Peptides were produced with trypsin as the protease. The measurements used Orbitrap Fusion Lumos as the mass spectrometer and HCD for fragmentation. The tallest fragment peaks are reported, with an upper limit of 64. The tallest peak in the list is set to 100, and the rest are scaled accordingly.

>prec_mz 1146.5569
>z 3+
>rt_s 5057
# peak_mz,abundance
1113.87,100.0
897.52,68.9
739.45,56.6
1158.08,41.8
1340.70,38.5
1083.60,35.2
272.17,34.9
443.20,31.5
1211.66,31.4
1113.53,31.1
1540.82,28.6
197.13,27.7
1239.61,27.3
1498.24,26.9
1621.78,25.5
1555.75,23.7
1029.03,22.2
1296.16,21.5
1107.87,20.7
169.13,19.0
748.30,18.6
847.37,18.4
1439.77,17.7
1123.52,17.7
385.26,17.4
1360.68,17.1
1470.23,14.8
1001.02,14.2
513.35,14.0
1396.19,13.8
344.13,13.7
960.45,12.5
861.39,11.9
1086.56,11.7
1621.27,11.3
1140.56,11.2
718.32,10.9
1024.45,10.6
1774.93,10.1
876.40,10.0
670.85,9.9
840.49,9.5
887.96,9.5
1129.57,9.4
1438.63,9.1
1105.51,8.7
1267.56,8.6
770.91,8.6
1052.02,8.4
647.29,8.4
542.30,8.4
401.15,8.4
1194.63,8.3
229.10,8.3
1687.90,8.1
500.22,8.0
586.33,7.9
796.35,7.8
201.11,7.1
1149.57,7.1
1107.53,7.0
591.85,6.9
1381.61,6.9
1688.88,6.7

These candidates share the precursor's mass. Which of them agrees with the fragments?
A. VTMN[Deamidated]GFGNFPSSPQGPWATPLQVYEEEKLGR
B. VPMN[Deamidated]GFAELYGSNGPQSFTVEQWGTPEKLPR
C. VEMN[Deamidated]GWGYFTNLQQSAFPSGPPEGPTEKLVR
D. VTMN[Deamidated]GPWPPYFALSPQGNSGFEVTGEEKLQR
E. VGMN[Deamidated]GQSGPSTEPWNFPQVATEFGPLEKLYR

B, VPMN[Deamidated]GFAELYGSNGPQSFTVEQWGTPEKLPR.

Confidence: 99%
Peaks accounted for:
272.17	y2
385.26	y3
513.35	y4
739.45	y6
840.49	y7
897.52	y8
1083.60	y9
542.30	y9^2
1211.66	y10
1340.70	y11
670.85	y11^2
1439.77	y12
1540.82	y13
770.91	y13^2
1687.90	y14
1774.93	y15
887.96	y15^2
1029.03	y18^2
1129.57	y20^2
1158.08	y21^2
1239.61	y22^2
1296.16	y23^2
1360.68	y24^2
1396.19	y25^2
1498.24	y27^2
1555.75	y28^2
1621.27	y29^2
1113.53	y30^3
197.13	b2
443.20	b4
500.22	b5
647.29	b6
718.32	b7
847.37	b8
960.45	b9
1123.52	b10
1267.56	b12
1381.61	b13
1438.63	b14
1194.63	y10-NH3
1149.57	y21-NH3^2
1105.51	b10-H2O
169.13	a2
1140.56	precursor-H2O^3
201.11	int(PM-CO)
229.10	int(PM)
344.13	int(PMN[Deamidated])
401.15	int(PMN[Deamidated]G)
1113.87	y30^3 isotope
1621.78	y29^2 isotope